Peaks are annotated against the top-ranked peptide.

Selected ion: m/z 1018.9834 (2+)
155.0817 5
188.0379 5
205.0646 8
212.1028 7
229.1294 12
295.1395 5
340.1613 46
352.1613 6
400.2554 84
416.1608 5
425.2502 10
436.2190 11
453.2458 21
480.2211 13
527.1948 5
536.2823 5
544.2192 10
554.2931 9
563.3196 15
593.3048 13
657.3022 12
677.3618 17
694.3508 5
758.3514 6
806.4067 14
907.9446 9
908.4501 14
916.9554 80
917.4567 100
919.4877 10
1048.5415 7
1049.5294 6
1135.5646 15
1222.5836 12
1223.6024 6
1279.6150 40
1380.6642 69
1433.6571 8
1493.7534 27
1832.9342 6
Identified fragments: y4 (400.26), y5 (563.32), y6 (677.36), y7 (806.41), y8 (919.49), y9 (1048.54), y10 (1135.56), y12 (1279.62), y13 (1380.66), y14 (1493.75), y18++ (916.96), b2 (205.06), b5 (416.16), b6 (544.22), b7 (657.30), b8 (758.35), y18-H2O++ (907.94), y18-NH3++ (908.45), b4-CH4SO (295.14), b5-CH4SO (352.16), b6-CH4SO (480.22), b6-NH3 (527.19), b7-CH4SO (593.30), b8-CH4SO (694.35), int(PG) (155.08), int(PGG) (212.10), int(PGGQ) (340.16), int(PGGQI) (453.25), int(PGGQIT) (554.29), y18++ isotope (917.46)
Putative peptide: GM(ox)PGGQITGSSEIENYPGVK
Estimated confidence: 99%
Alternatives: none found
Formula: C86H137N23O32S; Mass error: +0.1 ppm; Matched intensity: 89%; Cleavages seen: 12 of 19; Protein match: Thioredoxin reductase (trxB, P56431); Organism: Helicobacter pylori; Neutral mass: 2035.952 Da; Stretches of unproven order: G1-M2, P3-G5, G9-S10, P17-K20

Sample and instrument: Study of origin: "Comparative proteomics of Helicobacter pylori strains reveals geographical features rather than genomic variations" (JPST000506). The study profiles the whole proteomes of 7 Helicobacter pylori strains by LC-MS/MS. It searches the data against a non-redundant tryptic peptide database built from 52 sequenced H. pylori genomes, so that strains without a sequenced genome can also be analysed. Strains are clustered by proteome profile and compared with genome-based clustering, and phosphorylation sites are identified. Experimental condition: organism: Helicobacter pylori. Proteolysis: trypsin.